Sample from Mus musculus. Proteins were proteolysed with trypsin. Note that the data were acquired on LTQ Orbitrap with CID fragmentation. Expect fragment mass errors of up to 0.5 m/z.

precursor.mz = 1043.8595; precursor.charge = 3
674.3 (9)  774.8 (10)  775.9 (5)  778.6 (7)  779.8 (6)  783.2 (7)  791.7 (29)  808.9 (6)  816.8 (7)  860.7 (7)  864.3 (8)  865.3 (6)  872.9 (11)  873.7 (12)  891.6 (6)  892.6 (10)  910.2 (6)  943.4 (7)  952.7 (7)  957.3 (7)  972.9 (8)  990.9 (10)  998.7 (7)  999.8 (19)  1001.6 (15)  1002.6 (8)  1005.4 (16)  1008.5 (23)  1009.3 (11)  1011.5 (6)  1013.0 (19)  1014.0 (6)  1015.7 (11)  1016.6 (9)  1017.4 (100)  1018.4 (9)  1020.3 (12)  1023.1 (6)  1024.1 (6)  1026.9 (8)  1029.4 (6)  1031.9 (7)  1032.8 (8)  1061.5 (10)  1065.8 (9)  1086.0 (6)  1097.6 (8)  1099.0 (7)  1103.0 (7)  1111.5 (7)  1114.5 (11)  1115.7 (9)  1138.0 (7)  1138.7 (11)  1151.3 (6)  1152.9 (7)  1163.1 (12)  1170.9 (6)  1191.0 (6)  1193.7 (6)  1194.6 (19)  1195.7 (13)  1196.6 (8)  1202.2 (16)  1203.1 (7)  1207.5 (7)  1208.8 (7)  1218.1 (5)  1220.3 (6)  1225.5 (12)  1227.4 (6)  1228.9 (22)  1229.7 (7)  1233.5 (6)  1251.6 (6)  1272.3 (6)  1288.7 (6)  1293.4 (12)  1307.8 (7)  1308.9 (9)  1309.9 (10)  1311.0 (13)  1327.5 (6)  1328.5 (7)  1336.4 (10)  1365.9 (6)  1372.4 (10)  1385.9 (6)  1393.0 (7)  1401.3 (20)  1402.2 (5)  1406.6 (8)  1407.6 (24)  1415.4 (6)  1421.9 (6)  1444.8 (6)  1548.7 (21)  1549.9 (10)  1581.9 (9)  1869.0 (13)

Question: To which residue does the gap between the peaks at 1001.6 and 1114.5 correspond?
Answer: For a gap of 112.9, the match is leucine or isoleucine (L/I), with residue mass 113.1.

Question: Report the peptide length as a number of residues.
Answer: Number of residues: 31.

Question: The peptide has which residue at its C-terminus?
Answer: Arginine [R].

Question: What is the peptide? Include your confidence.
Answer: M[Oxidation]AVAAQEGDAHPLGALPVGTLINNVESEPGR
Confidence: firm, 99%

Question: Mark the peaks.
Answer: 1017.4 = y20++, 791.7 = y15++, 1228.9 = b25++, 1548.7 = b16, 1401.3 = b28++, 1194.6 = b12, 1001.6 = y9, 1195.7 = b12 isotope, 1293.4 = b26++, 1114.5 = y10, 872.9 = b18++, 892.6 = b19-H2O++, 774.8 = b16++, 1549.9 = b16 isotope, 1115.7 = y10 isotope, 674.3 = y6, 1581.9 = y15, 1406.6 = y28++, 1002.6 = y9 isotope, 1307.8 = b13, 1385.9 = y13